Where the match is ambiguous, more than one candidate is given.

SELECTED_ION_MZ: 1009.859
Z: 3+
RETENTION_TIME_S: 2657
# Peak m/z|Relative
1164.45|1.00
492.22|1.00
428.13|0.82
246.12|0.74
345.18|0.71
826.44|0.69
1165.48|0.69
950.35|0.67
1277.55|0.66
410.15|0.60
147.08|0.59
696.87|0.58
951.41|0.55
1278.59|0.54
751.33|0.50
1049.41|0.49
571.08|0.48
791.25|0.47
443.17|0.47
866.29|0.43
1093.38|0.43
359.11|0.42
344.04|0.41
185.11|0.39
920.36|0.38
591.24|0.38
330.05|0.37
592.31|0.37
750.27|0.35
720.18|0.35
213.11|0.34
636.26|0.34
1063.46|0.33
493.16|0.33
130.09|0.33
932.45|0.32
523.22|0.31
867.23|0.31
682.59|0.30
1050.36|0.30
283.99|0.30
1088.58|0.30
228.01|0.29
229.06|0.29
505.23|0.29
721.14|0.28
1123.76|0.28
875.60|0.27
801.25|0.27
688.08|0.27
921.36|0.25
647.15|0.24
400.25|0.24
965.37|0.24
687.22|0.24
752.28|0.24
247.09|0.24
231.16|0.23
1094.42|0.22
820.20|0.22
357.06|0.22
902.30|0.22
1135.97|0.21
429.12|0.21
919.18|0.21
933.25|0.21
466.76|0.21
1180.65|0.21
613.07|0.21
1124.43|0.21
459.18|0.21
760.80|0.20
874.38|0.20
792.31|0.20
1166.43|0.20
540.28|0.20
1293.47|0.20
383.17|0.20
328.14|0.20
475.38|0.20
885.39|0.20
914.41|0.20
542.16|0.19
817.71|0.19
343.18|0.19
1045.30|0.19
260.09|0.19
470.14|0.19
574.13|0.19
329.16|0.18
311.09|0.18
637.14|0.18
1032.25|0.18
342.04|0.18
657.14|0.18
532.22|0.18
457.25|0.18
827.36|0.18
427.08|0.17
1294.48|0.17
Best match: VLAGSPPQSILDDVQMVLDEEAEVFVVK (near certain)
Share of listed intensity explained: 48%; Bonds covered: 21 of 27; Source protein: BcDNA.LD23634 (BcDNA.LD23634, Q9V3Y5); Measured neutral mass: 3026.555 Da
Identified fragments: y1 = 147.08 | a2 = 185.11 | b2 = 213.11 | y2-NH3 = 229.06 | y2 = 246.12 | b3 = 283.99 | y3-NH3 = 328.14 | y3 = 345.18 | b5-H2O = 410.15 | b5 = 428.13 | b5 M+1 = 429.12 | y4 = 492.22 | y4 M+1 = 493.16 | y5 = 591.24 | b14(2+) = 696.87 | y6 = 720.18 | b8 = 750.27 | b15(2+) = 760.80 | y7 = 791.25 | y7 M+1 = 792.31 | b16(2+) = 826.44 | y8 = 920.36 | y8 M+1 = 921.36 | b18(2+) or b10-H2O = 932.45 | b10 = 950.35 | y9 = 1049.41 | y9 M+1 = 1050.36 | b11 = 1063.46 | y10 = 1164.45 | y10 M+1 = 1165.48 | y11 = 1277.55 | y11 M+1 = 1278.59 | b13 = 1293.47 | b13 M+1 = 1294.48

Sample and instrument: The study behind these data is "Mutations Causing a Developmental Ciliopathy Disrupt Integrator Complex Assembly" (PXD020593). Species in the dataset: Drosophila melanogaster and Homo sapiens. Sample conditions: strain: S2. Protein digestion was performed with trypsin. The mass spectrometer was Orbitrap Fusion. Fragment masses are of low resolution, good to about 0.5 m/z.